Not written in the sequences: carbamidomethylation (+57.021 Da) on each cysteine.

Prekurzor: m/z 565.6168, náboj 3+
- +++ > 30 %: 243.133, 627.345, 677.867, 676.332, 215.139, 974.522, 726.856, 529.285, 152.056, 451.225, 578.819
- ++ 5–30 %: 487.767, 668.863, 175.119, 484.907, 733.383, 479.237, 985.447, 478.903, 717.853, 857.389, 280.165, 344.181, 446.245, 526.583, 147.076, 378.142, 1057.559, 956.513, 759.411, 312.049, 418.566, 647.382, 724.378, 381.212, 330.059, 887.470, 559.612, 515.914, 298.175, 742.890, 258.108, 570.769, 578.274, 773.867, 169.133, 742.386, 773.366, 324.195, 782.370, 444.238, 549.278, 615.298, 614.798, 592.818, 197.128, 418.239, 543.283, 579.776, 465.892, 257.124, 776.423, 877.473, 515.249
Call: IETPVT(+79.97)PTETKKDR 99%
Elemental formula: C69H120N19O28P
Error: -0.1 ppm
Share of listed intensity explained: 69%
Order not shown by the fragments: I1-E2, P4-V5, T10-K11, K12-D13
Labelled peaks:
* 169.133 = internal PV-CO
* 175.119 = y1+
* 197.128 = internal PV
* 215.139 = a2+
* 243.133 = b2+
* 280.165 = internal TPV-H2O
* 298.175 = internal TPV
* 324.195 = y5++
* 344.181 = b3+
* 378.142 = internal PVT(+79.97)
* 418.239 = y3+
* 451.225 = y11+++
* 484.907 = y12+++
* 487.767 = y8++
* 529.285 = y9-H3PO4++
* 559.612 = parent-H2O+++
* 578.274 = y9++
* 578.819 = y10-H3PO4++
* 627.345 = y11-H3PO4++
* 647.382 = y5+
* 676.332 = y11++
* 677.867 = y12-H3PO4++
* 717.853 = y12-H2O++
* 726.856 = y12++
* 742.386 = y13-H3PO4++
* 742.890 = y13-H3PO4++ iso1
* 776.423 = y6+
* 782.370 = y13-H2O++
* 877.473 = y7+
* 956.513 = y8-H2O+
* 974.522 = y8+
* 1057.559 = y9-H3PO4+

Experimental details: Species listed for the study: Saccharomyces cerevisiae and Homo sapiens. Experimental condition: extract: phosphopeptides (Fe(III)-IMAC enrichment). The experiment used Orbitrap Fusion Lumos as its mass spectrometer.